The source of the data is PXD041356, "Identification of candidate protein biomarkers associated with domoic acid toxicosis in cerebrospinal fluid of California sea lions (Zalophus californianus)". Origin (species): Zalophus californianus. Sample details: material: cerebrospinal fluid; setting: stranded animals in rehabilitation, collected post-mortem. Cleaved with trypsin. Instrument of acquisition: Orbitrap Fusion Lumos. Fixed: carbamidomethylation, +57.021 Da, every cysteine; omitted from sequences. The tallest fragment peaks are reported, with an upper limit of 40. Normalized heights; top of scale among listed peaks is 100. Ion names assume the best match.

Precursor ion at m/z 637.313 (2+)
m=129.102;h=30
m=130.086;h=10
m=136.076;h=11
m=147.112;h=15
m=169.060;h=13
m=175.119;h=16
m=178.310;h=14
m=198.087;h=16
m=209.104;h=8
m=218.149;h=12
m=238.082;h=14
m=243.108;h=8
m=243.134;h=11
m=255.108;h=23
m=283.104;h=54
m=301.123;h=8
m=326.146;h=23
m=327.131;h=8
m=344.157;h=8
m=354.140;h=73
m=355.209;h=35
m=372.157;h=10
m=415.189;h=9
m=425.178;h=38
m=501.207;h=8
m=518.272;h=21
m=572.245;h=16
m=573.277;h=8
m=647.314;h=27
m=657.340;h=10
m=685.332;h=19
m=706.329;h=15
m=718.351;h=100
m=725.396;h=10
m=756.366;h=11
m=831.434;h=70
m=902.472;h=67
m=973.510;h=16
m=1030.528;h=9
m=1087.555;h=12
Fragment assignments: y(1) +K 147.11, y(2) +A 218.15, y(3) +H 355.21, y(4) +Y 518.27, y(5) +E 647.31, y(6) +A 718.35, y(7) +L 831.43, y(8) +A 902.47, y(9) +A 973.51, y(10) +G 1030.53, y(11) +G 1087.56, y(1)-H2O 129.10, y(1)-NH3 130.09, b(2)-H2O 169.06, b(4)-H2O 283.10, b(5)-H2O 354.14, b(6)-H2O 425.18, int(HA) 209.10, int(GGGA) 243.11, int(AEYH) 501.21, imm. Y 136.08
Top candidate: EGGGAALAEYHAK (prob. 0.99)
Modified residues: none
Molecular formula: C55H84N16O19
Calculated monoisotopic mass: 1272.6099 Da
Share of listed intensity explained: 72%
Species: Zalophus californianus